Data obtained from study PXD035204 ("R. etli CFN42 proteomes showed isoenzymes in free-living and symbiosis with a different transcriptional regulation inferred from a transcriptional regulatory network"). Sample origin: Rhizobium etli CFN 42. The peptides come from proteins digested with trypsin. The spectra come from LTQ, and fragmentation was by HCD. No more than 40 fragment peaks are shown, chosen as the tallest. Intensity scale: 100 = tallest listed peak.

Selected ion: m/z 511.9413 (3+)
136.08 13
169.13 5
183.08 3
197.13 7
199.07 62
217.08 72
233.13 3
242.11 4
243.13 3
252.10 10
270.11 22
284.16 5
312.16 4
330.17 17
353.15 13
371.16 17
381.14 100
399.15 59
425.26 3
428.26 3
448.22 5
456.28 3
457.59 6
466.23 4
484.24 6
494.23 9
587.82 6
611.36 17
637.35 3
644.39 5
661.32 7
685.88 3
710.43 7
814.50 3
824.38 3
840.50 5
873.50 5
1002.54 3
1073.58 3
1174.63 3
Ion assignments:
425.26,y(3)
611.36,y(5)
710.43,y(6)
873.50,y(7)
1002.54,y(8)
1073.58,y(9)
1174.63,y(10)
587.82,y(10)(2+)
637.35,y(11)(2+)
685.88,y(12)(2+)
457.59,y(12)(3+)
661.32,b(6)
824.38,b(7)
233.13,a(2)
136.08,Imm-Y
Proposed sequence: YPVTAEYVVSHLR
Certainty: confident
Other possibilities: none
Modifications: none; Calculated monoisotopic mass: 1532.7987 Da; Precursor error: +2.2 ppm; Share of listed intensity explained: 16%; Backbone bonds with an ion: 9 of 12; Protein match: Uncharacterized protein (NXC12_CH03714, A0AAN1EL87); Residues whose order the peaks leave open: V9-S10, H11-R13